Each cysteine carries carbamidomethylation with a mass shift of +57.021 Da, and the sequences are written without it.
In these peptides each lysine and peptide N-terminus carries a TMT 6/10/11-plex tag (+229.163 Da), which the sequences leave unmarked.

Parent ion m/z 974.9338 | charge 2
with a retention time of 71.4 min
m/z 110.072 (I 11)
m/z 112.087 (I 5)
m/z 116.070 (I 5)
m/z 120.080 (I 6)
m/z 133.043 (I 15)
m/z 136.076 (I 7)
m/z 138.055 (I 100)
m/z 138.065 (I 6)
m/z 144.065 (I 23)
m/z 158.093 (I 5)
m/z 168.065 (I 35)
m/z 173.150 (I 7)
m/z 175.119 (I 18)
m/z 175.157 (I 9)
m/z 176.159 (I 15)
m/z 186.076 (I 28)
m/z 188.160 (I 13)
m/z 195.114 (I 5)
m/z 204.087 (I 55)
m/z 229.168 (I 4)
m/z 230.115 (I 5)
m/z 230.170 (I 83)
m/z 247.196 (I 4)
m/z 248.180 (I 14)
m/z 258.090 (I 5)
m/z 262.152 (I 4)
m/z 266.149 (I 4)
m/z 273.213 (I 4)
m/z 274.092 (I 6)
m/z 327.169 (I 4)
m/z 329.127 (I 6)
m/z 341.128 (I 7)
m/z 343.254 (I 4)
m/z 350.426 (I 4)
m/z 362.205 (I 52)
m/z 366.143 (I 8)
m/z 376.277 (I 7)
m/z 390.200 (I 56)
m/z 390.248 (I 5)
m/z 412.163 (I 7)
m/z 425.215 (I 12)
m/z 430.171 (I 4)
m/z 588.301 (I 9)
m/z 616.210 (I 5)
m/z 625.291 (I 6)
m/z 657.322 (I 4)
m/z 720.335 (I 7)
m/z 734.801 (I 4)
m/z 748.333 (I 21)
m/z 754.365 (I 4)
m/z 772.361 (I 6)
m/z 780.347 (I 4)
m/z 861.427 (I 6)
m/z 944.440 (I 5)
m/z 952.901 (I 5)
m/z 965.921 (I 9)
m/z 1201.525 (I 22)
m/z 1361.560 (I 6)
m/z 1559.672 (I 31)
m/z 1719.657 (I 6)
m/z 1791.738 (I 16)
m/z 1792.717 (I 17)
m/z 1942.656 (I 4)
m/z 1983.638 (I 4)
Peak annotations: 175.119 = y1+ +R; 262.152 = y2+ +S; 425.215 = y3+ +Y; 625.291 = y5+ +AE; 772.361 = y6+ +F; 944.440 = y8+ +AT; 1201.525 = y10+ +PC; 1361.560 = y11+ +C; 1559.672 = y13+ +PT; 390.200 = b1+ +C; 588.301 = b3+ +PT; 748.333 = b4+ +C; 158.093 = y1-NH3+; 362.205 = a1+; 720.335 = a4+; 965.921 = p-H2O++; 329.127 = internal-PCA; 112.087 = imm R-NH3; 120.080 = imm F; 133.043 = imm C(cam); 136.076 = imm Y; 230.170 = whole tag
Candidate: CPTCPCATFAEYSR [0.99]
Mods: only the fixed ones
Chemical formula: C79[13C]4H126N21[15N]O26S3
Calculated monoisotopic mass: 1947.8480 Da
Explained intensity: 44%
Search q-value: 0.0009
Protein match: VWFD domain-containing protein (A0A3Q2HF40)
Protein positions: 226-239
Taxon: Equus caballus
Observed mass: 1947.853 Da
Order not fixed by the main ion series: P2-T3, P5-C6, A7-T8, A10-E11

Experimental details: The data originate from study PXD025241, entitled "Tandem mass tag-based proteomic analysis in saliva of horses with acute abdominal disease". The sample under study is from Equus caballus. Experimental condition: material: saliva; mixed conditions: acute abdominal disease and healthy horses with pooled internal standard. The protease here was trypsin. Spectra from Q Exactive Plus.